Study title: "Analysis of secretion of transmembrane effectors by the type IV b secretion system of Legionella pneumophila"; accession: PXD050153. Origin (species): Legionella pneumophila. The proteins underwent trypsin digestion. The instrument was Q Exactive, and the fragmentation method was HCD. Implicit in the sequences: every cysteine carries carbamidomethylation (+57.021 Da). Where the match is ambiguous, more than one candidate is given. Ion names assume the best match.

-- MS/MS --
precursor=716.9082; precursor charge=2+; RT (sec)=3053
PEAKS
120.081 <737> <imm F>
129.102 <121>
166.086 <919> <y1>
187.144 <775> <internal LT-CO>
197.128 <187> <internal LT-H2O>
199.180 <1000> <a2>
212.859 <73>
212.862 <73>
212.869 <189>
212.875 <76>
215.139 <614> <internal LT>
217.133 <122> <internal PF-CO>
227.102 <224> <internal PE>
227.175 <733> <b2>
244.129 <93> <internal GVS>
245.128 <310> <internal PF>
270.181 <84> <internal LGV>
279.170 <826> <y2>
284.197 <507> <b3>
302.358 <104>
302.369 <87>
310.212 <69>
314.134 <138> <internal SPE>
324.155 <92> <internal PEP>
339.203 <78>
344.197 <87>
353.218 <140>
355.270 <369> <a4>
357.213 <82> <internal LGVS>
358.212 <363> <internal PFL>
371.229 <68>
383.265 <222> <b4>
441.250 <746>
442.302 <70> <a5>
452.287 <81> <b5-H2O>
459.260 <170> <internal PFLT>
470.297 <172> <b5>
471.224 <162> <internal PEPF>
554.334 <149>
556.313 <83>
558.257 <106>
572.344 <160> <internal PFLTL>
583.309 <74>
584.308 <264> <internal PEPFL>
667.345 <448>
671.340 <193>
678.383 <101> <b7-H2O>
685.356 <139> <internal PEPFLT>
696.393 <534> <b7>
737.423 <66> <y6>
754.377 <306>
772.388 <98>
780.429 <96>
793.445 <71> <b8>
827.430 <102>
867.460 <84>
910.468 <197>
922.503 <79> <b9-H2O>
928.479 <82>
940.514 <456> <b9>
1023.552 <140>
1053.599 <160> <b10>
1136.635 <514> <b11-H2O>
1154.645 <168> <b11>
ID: LLGVSPEPFLTLF
Confidence in the match: confident
Alternative assignments: none found
PTMs: none
Intensity explained: 74%
Bond coverage: 10 of 12
Neutral mass: 1431.802 Da